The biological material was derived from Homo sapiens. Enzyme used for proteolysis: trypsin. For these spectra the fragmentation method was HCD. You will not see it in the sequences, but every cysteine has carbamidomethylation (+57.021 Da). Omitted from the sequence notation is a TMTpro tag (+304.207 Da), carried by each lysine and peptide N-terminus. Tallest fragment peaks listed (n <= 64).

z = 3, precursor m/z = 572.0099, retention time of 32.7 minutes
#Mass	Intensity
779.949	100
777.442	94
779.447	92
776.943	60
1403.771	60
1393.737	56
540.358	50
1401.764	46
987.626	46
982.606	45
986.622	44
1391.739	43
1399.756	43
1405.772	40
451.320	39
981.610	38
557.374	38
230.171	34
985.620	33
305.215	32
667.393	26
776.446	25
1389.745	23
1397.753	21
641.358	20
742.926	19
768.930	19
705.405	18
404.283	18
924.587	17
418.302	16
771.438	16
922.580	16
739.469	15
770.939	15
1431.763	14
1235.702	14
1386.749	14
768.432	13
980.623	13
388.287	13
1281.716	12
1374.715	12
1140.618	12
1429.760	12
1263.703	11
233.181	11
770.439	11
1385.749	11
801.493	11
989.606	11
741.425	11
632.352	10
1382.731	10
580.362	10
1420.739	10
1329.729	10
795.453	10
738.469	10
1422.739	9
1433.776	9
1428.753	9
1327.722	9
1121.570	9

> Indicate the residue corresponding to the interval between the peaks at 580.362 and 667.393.
Gap: 87.031 | Match: serine (S) | Residue mass: 87.032

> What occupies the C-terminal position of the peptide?
Lysine, written K.

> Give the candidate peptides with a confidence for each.
* IRPFTQSEK, confident, 99%

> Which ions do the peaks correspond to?
y(4)-18 at 777.44, y(1) at 451.32, b(2)-17 at 557.37, whole tag at 305.22, y(3) at 667.39, b(1) at 418.30, a(8) at 1235.70, y(7) at 1140.62, b(8) at 1263.70, b(4)-17 at 801.49, b(8)^2+ at 632.35, y(2) at 580.36, y(4) at 795.45

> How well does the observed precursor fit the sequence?
The computed m/z is 572.0096; the error is therefore +0.5 ppm.

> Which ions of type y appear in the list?
y1, y2, y3, y4 and y7.